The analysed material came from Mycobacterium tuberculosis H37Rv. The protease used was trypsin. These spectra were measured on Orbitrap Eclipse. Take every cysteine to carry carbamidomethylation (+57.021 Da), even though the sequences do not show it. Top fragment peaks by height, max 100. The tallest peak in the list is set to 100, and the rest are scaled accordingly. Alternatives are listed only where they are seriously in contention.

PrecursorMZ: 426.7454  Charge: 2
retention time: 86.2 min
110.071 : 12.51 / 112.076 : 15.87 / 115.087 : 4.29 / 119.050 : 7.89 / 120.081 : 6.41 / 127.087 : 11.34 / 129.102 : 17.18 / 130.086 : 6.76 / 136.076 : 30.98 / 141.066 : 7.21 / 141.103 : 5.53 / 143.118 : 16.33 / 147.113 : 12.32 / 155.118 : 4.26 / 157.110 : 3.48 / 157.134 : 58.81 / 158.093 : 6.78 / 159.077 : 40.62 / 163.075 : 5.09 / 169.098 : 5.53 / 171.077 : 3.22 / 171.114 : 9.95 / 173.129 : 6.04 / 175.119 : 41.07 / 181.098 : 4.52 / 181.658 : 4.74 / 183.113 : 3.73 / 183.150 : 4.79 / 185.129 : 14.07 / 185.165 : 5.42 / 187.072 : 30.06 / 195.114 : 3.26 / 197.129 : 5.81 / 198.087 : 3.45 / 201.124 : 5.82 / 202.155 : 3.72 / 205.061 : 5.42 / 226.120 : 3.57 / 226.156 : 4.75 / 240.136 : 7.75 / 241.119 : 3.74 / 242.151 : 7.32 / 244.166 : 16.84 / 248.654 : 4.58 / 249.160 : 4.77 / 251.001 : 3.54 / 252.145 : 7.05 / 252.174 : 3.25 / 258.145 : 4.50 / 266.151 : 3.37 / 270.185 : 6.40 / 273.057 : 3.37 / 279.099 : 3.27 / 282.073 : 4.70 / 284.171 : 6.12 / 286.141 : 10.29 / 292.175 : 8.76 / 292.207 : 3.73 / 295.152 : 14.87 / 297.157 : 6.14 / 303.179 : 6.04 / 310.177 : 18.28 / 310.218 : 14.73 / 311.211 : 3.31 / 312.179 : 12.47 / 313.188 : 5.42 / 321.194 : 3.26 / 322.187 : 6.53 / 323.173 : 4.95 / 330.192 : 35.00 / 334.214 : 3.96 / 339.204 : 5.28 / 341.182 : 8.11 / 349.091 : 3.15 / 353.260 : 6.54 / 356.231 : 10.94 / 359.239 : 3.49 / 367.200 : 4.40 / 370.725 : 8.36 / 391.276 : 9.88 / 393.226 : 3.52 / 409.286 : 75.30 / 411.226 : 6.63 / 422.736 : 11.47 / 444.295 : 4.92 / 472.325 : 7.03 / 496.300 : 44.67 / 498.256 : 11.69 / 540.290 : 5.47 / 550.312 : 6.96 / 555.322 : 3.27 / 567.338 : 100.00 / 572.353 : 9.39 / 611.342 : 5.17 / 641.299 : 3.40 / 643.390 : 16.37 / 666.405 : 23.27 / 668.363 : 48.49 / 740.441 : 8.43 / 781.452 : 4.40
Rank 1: ALGLSTYK
Estimated probability: 0.99
Modified residues: none
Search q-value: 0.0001
Source protein: Carbamoyl phosphate synthase small chain (carA, P9WPK5)
Location: 269-276
Observed mass: 851.476 Da
Labelled peaks: 129.10 y1-H2O | 130.09 y1-NH3 | 136.08 immonium Y | 147.11 y1 | 157.13 a2 | 185.13 b2 | 241.12 y4-NH3 2+ | 242.15 b3 | 310.18 y2 | 411.23 y3 | 498.26 y4 | 611.34 y5 | 668.36 y6 | 781.45 y7
Likely co-fragmented peptide: DAVAAIHR, charge 2, m/z 426.74; its peaks: 175.12 y1 | 187.07 b2 | 286.14 b3 | 312.18 y2 | 496.30 y4 | 567.34 y5 | 666.41 y6